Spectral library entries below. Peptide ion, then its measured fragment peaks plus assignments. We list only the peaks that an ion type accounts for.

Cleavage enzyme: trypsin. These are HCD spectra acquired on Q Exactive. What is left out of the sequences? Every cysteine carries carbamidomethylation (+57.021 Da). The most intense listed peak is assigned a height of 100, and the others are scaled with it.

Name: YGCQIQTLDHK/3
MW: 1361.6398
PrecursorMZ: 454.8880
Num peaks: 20
110.071 21 immonium H
129.102 26 y1-H2O
130.086 9 y1-NH3
133.042 8 immonium C(cam)
136.075 100 immonium Y
147.113 16 y1
221.092 5 b2
266.161 11 y2-H2O
284.171 21 y2
346.117 6 int(GCQ)
381.121 10 b3
399.198 6 y3
459.199 3 int(GCQI)
467.224 4 int(TLDH)
509.177 7 b4
594.271 3 a5
595.310 3 y5-H2O
613.327 10 y5
622.270 3 b5
724.361 6 y6-NH3
P(correct): 99%

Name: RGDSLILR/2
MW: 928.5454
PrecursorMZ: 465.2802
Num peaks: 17
112.087 16 immonium R-NH3
157.109 11 y1-H2O
158.092 24 y1-NH3
175.119 100 y1
271.176 21 y2-NH3
298.139 31 int(DSL-H2O)
316.149 15 int(DSL)
329.156 27 b3
456.766 77 parent-NH3++
512.245 10 b5-NH3
529.273 35 b5
601.403 35 y5
614.361 20 a6
625.331 13 b6-NH3
642.356 44 b6
755.444 20 b7
773.451 29 y7
P(correct): 99%